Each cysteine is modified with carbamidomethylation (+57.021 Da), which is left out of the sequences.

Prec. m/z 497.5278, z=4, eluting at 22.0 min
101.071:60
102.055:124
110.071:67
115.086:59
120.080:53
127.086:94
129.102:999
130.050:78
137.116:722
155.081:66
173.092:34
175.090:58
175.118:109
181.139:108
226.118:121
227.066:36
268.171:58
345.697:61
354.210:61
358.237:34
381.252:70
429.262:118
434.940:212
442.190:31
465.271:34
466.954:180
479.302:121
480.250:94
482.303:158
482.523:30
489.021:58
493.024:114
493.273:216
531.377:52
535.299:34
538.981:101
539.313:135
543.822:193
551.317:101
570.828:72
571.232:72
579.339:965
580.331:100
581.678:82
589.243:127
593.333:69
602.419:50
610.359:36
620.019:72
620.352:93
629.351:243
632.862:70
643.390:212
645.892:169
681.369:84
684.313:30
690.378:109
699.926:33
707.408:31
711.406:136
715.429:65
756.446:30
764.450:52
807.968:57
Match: [Acetyl]-SDKSELKAELERKKQR (near certain)
Monoisotopic mass: 1986.0858 Da
Bonds covered: 11 of 15
Protein: Cytoplasmic dynein 1 intermediate chain 2 (DYNC1I2, Q13409)
Residues: 2-17
Precursor neutral mass: 1986.082 Da
Peaks accounted for:
ion	m/z
y1 +R	175.118
y5^2	358.237
y7^2 +LE	479.302
y8^2 +E	543.822
y9^2 +A	579.339
y10^2 +K	643.390
y10^3	429.262
y11^2 +L	699.926
y11^3	466.954
y12^2 +E	764.450
y13^2 +S	807.968
y13^3	538.981
y14^3 +K	581.678
y15^3 +D	620.019
y15^4	465.271
b1 +[Acetyl]-S	130.050
b5	589.243
y8-NH3^2	535.299
y9-NH3^2	570.828
b2-H2O	227.066
b4-H2O	442.190
b5-H2O	571.232
b6-H2O	684.313
a1	102.055
p-H2O^4	493.024
p-NH3^4	493.273
immonium Q	101.071
y13^3+i	539.313
y15^3+i	620.352

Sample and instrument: Organism(s): Homo sapiens. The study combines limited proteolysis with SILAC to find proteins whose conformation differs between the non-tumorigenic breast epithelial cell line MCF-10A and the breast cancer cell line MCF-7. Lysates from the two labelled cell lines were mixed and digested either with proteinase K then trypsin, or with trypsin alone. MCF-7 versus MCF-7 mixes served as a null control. Sample details: material: cell lysate; method: SILAC, Q Exactive; silac pair: MCF-10A vs MCF-7. The proteins had been digested by trypsin. Fragmentation by HCD.